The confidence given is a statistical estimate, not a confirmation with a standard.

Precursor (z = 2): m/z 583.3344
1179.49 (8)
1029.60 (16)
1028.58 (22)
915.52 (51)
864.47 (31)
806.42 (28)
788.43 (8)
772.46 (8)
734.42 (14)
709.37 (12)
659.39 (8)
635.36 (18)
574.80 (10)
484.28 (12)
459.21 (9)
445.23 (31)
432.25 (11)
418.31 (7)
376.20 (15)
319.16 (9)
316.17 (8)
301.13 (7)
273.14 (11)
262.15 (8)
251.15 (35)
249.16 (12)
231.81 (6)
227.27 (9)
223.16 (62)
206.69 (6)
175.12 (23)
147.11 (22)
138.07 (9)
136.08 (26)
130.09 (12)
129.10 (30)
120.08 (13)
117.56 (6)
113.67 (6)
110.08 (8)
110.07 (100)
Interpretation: HIE[+14.0157]IQVLGDK
Estimated confidence: strong, 90%
Matched intensity: 56%
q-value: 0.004
Precursor neutral mass: 1164.654 Da
Stretches of unproven order: I4-Q5, G8-D9
Peak annotations:
147.11,y1
319.16,y3
432.25,y4
772.46,y7
915.52,y8
1028.58,y9
251.15,b2
635.36,b5
734.42,b6
129.10,y1-H2O
130.09,y1-NH3
376.20,b3-H2O
223.16,a2
484.28,internal E[+14.0157]IQV
110.07,imm H

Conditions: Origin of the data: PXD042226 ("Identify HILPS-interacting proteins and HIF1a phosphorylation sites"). In terms of species, the sample is from Homo sapiens. Conditions of this sample: material: RNA pull-down eluate; treatment: bait: biotinylated antisense HILPS RNA (control). Peptides were produced with trypsin as the protease. How were the spectra acquired? On Q Exactive, using HCD.